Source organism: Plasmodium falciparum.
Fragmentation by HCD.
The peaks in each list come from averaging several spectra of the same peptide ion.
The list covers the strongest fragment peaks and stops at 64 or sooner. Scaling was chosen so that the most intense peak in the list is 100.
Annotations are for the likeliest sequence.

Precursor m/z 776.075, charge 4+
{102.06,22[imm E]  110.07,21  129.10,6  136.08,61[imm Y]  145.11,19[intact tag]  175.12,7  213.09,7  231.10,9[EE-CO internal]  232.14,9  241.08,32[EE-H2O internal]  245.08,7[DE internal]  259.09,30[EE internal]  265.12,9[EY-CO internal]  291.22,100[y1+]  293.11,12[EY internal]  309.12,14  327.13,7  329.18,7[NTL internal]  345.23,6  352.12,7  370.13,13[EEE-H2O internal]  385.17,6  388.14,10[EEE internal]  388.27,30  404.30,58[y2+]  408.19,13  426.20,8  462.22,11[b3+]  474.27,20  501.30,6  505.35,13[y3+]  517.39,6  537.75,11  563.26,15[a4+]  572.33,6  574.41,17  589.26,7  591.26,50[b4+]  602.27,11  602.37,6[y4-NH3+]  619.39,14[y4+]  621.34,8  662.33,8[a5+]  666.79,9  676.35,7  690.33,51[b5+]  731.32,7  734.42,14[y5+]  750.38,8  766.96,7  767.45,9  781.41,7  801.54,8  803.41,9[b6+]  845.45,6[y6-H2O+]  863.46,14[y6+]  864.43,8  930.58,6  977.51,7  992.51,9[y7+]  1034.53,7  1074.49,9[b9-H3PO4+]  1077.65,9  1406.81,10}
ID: [+144.1021]-EGMEVLS[+79.9663]SDEEEEEEYEEDNTLK[+144.1021] 0.55 / [+144.1021]-EGMEVLSS[+79.9663]DEEEEEEYEEDNTLK[+144.1021] 0.45
Localization is not certain.
Protein match: Acidic leucine-rich nuclear phosphoprotein 32-related protein (PF14_0257, Q8ILI6) | Species: Plasmodium falciparum